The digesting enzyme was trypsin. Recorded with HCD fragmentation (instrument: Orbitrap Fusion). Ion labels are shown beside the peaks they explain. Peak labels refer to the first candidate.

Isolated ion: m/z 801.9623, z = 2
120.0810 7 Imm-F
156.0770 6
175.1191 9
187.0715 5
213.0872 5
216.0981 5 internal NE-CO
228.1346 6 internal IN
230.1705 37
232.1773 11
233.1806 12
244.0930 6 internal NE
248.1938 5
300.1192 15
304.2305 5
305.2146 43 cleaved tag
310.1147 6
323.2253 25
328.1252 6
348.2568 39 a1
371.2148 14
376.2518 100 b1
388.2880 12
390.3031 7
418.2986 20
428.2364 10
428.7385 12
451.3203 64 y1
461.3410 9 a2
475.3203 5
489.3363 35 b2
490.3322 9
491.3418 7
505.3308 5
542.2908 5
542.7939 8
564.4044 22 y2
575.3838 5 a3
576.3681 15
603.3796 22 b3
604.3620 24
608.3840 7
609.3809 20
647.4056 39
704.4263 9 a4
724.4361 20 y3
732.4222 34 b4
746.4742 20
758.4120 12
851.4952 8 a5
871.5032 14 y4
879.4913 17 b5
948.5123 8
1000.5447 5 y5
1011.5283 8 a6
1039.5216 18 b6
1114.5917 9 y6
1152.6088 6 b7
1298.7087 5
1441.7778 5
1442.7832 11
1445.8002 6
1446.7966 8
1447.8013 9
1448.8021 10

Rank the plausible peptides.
{"(tmtpro)-AINEFC(cam)LK(tmtpro)": 0.99}

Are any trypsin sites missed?
Zero.

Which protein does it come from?
Proton-coupled zinc antiporter SLC30A9, mitochondrial (Slc30a9, A0A8I5ZUD8), residues 135 to 142.

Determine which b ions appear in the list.
b1, b2, b3, b4, b5, b6 and b7.